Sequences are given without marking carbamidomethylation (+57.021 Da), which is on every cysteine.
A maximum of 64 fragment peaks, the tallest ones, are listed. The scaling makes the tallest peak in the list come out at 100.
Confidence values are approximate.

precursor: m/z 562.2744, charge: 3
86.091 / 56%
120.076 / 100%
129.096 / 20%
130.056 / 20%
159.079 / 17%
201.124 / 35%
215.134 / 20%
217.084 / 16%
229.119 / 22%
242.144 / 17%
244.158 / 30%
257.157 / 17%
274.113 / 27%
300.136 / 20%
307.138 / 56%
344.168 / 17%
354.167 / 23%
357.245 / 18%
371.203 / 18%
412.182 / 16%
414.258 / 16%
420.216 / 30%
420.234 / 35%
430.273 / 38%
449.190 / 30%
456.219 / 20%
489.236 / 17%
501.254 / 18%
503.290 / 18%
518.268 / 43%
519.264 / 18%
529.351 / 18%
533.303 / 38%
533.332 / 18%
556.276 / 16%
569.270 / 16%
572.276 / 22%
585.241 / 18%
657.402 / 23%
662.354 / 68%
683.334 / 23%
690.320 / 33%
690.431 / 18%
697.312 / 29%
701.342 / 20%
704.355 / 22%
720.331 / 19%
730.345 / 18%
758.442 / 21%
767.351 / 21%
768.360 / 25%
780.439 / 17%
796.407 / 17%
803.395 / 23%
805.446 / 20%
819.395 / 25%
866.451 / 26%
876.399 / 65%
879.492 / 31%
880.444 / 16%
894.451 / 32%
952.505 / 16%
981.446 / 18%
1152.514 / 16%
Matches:
  VRDFWDGFEIICK - very high, 99%
Molecular formula: C78H113N19O21S; Monoisotopic mass: 1683.8079 Da; Bond coverage: 9 of 12; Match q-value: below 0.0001; Species: Homo sapiens; Neutral mass: 1683.801 Da
Ions assigned: b2-NH3^2+ (120.076) | y2 (307.138) | b5-NH3^2+ (344.168) | b3 (371.203) | y3 (420.234) | b4-NH3 (501.254) | internal FEII (503.290) | b4 (518.268) | y4 (533.303) | p-H2O^3+ (556.276) | y5 (662.354) | b5 (704.355) | y7 (866.451) | b7 (876.399) | b9 (1152.514)

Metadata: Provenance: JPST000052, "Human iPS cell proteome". The material is from Homo sapiens. Peptides were produced with trypsin as the protease. Source instrument: TripleTOF 5600.